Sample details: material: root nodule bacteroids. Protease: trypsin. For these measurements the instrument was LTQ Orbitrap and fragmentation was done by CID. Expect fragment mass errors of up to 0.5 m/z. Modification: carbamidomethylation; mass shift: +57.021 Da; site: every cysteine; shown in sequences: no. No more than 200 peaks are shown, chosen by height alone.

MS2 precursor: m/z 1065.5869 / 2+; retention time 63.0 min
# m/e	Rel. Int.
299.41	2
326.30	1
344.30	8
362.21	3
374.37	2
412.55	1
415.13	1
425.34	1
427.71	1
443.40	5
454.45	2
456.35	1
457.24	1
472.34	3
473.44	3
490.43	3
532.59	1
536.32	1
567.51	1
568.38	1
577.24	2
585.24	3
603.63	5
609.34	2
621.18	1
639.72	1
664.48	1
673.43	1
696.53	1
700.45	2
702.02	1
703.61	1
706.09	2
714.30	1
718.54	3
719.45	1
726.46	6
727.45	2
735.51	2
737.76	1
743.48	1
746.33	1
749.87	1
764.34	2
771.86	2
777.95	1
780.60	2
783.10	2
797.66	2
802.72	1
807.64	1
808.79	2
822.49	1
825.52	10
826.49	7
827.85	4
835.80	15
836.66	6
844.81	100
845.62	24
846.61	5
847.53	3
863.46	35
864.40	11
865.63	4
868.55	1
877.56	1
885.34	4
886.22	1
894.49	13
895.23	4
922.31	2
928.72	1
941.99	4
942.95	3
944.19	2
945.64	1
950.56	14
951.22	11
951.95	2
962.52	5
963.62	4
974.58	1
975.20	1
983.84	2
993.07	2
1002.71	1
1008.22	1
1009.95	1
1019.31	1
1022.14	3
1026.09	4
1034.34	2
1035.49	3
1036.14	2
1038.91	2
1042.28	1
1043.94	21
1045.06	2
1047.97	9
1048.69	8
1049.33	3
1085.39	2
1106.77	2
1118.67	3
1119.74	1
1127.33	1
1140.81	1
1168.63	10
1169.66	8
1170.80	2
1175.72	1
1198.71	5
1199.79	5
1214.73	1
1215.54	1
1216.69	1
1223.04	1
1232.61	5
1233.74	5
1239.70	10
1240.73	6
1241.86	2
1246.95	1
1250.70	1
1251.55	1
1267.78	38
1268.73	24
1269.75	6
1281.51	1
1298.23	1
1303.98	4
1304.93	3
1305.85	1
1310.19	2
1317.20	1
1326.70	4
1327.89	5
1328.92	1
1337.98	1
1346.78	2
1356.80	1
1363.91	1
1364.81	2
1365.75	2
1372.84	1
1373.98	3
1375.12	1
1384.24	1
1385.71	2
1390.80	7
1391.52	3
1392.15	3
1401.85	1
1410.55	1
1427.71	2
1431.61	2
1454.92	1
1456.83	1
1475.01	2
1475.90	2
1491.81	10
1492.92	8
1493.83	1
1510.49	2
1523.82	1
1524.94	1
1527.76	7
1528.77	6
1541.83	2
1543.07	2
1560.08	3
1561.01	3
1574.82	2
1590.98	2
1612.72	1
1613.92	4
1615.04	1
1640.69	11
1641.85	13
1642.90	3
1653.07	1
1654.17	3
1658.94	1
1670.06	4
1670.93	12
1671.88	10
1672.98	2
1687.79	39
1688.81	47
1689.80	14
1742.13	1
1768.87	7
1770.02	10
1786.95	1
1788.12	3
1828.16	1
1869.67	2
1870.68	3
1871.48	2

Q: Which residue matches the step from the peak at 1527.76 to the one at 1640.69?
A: The residue mass of leucine or isoleucine (L/I) is 113.08, which matches the gap of 112.93.

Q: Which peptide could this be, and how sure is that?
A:
* TELVPVTSANRVPYLQTNK | 0.99

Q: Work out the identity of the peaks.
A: 344.30 [b3], 362.21 [y3], 443.40 [b4], 472.34 [y4-H2O], 490.43 [y4], 844.81 [y15++], 863.46 [y7], 864.40 [y7 isotope], 894.49 [y16++], 950.56 [y17++], 962.52 [y8], 1118.67 [y9], 1119.74 [y9 isotope], 1168.63 [b11], 1169.66 [b11 isotope], 1232.61 [y10], 1239.70 [a12], 1267.78 [b12], 1268.73 [b12 isotope], 1390.80 [y12], 1491.81 [y13], 1492.92 [y13 isotope], 1527.76 [b14], 1528.77 [b14 isotope], 1640.69 [b15], 1641.85 [b15 isotope], 1670.93 [y15-NH3], 1671.88 [y15-NH3 isotope], 1687.79 [y15], 1688.81 [y15 isotope], 1770.02 [y16-NH3]

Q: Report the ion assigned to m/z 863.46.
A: That peak, m/z 863.46, is y7: the last 7 residues (PYLQTNK), charge 1+.

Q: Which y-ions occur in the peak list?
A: y3, y4, y7, y8, y9, y10, y12, y13, y15, y16 and y17.